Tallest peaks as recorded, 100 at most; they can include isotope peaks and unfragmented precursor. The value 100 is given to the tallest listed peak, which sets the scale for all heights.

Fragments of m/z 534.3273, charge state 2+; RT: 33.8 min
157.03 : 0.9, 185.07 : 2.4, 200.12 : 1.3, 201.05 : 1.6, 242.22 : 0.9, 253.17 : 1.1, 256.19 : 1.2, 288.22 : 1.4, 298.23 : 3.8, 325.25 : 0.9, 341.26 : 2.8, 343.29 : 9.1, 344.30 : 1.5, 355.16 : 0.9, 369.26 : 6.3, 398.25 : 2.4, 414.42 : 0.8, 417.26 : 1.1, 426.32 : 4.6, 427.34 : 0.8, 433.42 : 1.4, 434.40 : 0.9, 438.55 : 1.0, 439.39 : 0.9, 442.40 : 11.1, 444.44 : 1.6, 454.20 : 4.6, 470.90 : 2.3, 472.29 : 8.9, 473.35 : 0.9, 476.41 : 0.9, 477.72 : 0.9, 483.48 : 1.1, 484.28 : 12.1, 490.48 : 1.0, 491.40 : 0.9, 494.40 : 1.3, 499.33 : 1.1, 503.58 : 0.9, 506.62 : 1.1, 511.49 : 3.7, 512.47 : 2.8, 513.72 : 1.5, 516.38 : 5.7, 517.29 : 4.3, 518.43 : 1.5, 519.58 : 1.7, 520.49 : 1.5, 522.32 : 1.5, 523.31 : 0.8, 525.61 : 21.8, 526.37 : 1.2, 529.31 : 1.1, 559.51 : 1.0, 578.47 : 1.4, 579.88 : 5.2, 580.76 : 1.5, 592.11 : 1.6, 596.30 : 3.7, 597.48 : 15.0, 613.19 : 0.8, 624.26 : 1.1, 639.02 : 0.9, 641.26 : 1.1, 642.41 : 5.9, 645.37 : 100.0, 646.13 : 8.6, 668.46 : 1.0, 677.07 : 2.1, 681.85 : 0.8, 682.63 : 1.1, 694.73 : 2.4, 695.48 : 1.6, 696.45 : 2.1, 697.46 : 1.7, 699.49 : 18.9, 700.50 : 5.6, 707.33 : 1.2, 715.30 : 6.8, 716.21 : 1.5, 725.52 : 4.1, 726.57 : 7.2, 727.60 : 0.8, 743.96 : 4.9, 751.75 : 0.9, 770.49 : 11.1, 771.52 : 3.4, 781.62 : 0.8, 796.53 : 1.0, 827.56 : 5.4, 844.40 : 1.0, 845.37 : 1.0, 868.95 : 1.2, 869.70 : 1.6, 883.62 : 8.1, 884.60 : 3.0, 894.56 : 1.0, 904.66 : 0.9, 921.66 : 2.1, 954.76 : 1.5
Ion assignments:
525.61 prec-H2O++
699.49 y7
442.40 y9++
770.49 y8
343.29 y3
472.29 y4
883.62 y9
369.26 b4
642.41 y6
700.50 y7 13C
426.32 b5
725.52 b8
298.23 b3
596.30 b7
771.52 y8 13C
884.60 y9 13C
341.26 a4
185.07 b2
921.66 b10
473.35 y4 13C
427.34 b5 13C
Best candidate: LALAGIGQ[Deamidated]PVK (99%)
Calculated mass: 1066.6386 Da
Intensity explained: 34%
Bonds covered: 7 of 10
Protein's organism: Homo sapiens
Measured neutral mass: 1066.640 Da
Order taken from the database: L1-A2, I6-G7, P9-V10

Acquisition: Sample origin: Homo sapiens. Sample conditions: strain: HEK293T; material: cells; treatment: bait: MALAT1-targeting guide RNA; method: CARPID proximity labelling, LC-MS/MS. The sample was digested using trypsin. Fragments were measured at unit resolution, so match them within 0.5 m/z.